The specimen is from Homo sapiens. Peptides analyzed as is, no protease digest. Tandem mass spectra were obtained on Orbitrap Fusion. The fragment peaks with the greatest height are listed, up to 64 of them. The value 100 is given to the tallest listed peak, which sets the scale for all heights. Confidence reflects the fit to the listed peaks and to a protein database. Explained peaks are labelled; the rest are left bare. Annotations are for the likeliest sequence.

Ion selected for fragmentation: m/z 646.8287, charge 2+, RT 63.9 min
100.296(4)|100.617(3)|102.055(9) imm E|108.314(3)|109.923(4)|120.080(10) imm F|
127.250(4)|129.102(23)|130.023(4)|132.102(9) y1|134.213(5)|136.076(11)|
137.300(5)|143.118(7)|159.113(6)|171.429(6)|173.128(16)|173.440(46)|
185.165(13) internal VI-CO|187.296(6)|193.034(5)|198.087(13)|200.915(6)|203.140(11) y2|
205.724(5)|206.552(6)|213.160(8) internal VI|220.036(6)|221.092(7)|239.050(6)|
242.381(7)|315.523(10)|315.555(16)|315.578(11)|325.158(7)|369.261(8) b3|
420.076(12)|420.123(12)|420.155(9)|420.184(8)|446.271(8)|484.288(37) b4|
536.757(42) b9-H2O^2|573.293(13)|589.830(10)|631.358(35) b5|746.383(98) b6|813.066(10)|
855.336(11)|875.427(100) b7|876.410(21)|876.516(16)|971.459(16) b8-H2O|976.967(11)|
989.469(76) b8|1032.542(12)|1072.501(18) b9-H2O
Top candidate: RVIDFDENTAL
Confidence in the match: 0.99
Cleavages seen: 8 of 10 | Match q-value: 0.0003 | Order taken from the database: R1-I3